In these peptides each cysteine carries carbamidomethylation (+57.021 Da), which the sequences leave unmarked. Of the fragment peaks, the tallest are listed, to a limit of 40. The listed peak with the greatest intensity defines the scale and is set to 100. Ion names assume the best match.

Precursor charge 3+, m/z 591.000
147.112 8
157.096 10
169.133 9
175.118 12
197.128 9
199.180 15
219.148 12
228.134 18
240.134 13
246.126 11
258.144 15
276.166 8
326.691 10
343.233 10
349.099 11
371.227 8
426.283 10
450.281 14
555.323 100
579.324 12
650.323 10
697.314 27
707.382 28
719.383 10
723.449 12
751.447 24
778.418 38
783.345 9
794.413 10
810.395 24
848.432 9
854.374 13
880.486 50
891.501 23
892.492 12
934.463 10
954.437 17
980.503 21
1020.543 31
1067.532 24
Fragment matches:
147.112  y1
169.133  internal-PV-CO
197.128  internal-PV
326.691  b6 2+
426.283  b4
450.281  y3
555.323  b5
579.324  y4
707.382  y5
723.449  a7
751.447  b7
778.418  y6
880.486  b8
891.501  y7
1020.543  y8
Match: RVVAEPVELAQEFRK
Assignment confidence: secure
Molecular formula: C79H131N23O23
Intensity explained: 53%
Neutral mass: 1769.978 Da
Order not fixed by the main ion series: R1-A4, F13-R14

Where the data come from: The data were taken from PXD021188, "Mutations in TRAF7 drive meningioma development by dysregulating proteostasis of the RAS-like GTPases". The sample was sourced from Homo sapiens. The study asks how loss of the E3 ubiquitin ligase TRAF7, mutated in meningioma, rewires the proteome of primary meningeal cells. These shotgun proteome runs likely compare TRAF7 knockdown (shTRAF7) with GFP control knockdown (shGFP), in triplicate. Conditions of this sample: material: primary meningeal cells; extract: tryptic digest, total proteome. Digested with trypsin. The instrument was Q Exactive HF.